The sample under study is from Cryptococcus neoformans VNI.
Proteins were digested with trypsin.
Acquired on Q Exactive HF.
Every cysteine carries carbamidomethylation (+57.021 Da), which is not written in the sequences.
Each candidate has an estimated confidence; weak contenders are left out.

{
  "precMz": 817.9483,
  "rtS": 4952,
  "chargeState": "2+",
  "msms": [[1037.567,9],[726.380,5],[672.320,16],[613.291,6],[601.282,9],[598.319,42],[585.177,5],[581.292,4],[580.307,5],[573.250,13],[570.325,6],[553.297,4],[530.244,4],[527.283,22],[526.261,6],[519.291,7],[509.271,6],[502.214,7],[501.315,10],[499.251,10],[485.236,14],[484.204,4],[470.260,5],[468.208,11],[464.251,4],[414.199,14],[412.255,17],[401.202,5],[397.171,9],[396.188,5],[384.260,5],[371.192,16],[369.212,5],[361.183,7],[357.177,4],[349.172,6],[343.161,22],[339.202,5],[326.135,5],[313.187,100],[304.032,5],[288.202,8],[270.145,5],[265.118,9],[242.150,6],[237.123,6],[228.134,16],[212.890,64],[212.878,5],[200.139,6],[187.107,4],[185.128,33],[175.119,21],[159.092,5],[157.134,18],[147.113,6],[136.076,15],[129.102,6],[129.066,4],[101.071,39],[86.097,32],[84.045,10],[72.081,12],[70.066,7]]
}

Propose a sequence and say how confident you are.
#1 AIQVDAPGGPEVNVLR (confidence 99%)

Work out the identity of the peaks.
m/z 70.066: imm(P)
m/z 72.081: imm(V)
m/z 84.045: imm(E-H2O)
m/z 86.097: imm(L/I)
m/z 101.071: imm(Q)
m/z 157.134: a2+
m/z 175.119: y1+
m/z 185.128: b2+
m/z 200.139: int QV-CO
m/z 228.134: int QV
m/z 242.150: int IQ
m/z 288.202: y2+
m/z 313.187: b3+
m/z 343.161: int QVD
m/z 384.260: a4+
m/z 412.255: b4+
m/z 414.199: int QVDA
m/z 501.315: y4+
m/z 509.271: b5-H2O+
m/z 519.291: y10++
m/z 527.283: b5+
m/z 570.325: a6+
m/z 580.307: b6-H2O+
m/z 581.292: b6-NH3+
m/z 598.319: b6+
m/z 1037.567: y10+

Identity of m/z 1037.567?
The ion y10+ gives the peak at m/z 1037.567; it corresponds to the last 10 residues (PGGPEVNVLR), charge 1+.

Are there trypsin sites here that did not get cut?
No missed cleavages.

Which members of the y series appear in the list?
y1, y2, y4 and y10.

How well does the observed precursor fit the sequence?
Taking 817.9467 as the calculated m/z, the error equals +2.0 ppm.